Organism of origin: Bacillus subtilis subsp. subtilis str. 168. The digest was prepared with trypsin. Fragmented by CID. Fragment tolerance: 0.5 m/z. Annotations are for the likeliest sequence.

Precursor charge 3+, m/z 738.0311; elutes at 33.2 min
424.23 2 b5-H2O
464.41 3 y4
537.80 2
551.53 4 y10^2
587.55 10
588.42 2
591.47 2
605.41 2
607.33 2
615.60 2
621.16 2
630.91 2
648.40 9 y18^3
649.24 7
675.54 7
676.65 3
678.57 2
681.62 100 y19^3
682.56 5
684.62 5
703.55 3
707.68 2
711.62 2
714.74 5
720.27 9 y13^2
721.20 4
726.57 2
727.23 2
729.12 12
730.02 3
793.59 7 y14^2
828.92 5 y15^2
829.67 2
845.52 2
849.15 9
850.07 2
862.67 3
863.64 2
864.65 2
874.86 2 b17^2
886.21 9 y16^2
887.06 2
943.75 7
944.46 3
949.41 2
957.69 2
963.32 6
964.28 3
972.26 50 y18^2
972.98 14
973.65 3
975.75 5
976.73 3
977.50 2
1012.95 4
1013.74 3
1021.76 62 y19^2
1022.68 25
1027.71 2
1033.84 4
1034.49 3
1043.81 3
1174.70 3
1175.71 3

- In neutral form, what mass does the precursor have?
  Take the m/z, subtract 1.00728, multiply what remains by 3, and you get 2211.071 Da.

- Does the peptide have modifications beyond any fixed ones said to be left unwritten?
  The answer is no.

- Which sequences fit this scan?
  AVVGDNAFAHESGIHQDGFLK (secure)

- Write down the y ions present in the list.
  y4, y10, y13, y14, y15, y16, y18 and y19.

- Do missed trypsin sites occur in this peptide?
  No.

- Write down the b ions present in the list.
  b17.